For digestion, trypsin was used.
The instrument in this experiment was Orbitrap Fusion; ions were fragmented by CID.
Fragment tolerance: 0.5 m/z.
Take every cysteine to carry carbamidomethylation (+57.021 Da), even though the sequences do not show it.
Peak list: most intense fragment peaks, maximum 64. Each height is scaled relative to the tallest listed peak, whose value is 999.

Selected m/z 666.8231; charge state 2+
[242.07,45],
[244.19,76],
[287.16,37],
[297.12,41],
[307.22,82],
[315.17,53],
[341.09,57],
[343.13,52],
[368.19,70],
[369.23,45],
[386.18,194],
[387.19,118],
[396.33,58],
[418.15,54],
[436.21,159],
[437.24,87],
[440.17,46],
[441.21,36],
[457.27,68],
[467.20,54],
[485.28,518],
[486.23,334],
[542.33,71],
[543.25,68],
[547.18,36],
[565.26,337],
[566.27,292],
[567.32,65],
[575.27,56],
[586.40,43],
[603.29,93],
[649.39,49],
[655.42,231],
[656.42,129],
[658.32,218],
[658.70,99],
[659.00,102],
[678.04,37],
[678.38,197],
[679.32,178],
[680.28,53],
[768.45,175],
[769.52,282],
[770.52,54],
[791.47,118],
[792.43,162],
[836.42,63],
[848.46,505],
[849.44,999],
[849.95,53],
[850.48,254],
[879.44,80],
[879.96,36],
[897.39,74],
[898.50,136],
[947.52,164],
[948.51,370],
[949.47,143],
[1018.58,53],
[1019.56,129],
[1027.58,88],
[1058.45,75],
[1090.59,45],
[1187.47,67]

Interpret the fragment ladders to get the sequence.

The precursor's neutral mass is 1331.632 Da, given m/z 666.8231 and charge 2+.

Beginning at water plus a proton (19.018), read the y ions from the C-terminus:
y2 307.22: +288.20 = a mass that would fit C(+57.02) + K/Q
y3 436.21: +128.99 = E
y4 565.26: +129.05 = E
y5 678.38: +113.12 = L/I
y6 791.47: +113.09 = L/I
y7 848.46: +56.99 = G
y8 947.52: +99.06 = V
y9 1018.58: +71.06 = A
Last y -> MH+ (whole peptide): 314.06 = a mass that would fit K/Q + W

With a proton (1.007) as the starting point, the b ladder from the N-terminus reads:
b 244.19: +243.18 = a mass that would fit D + K/Q, or E + N, or G + W, or R + S
b 315.17: +70.98 = A
b 386.18: +71.01 = A
b 485.28: +99.10 = V
b 542.33: +57.05 = G
b 655.42: +113.09 = L/I
b 768.45: +113.03 = L/I
b 897.39: +128.94 = E
Between the last b ion and the whole peptide (MH+ - H2O): 417.24 = an unassigned stretch

Together the steps give [gap 243.18]AAVGLLEE[gap 288.20], with each open stretch written as its mass. L is written for L/I.

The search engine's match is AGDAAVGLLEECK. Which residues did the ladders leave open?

The gap of 243.18 is AGD, calculated 243.086.
The gap of 288.20 is C(cam)K, calculated 288.126.
Calculated mass 1331.639 Da; observed 1331.632 Da.

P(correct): 99%
Assigned peaks:
y2 307.22
y3 436.21
y4 565.26
y5 678.38
y6 791.47
y6(2+) 396.33
y7 848.46
y8 947.52
y9 1018.58
y11(2+) 603.29
b3 244.19
b4 315.17
b5 386.18
b6 485.28
b7 542.33
b8 655.42
b9 768.45
b10 897.39
y3-H2O 418.15
y4-H2O 547.18
b4-H2O 297.12
b5-H2O 368.19
b6-H2O 467.20
b10-H2O 879.44
a4 287.16
a6 457.27
parent-NH3(2+) 658.70
b8+i 656.42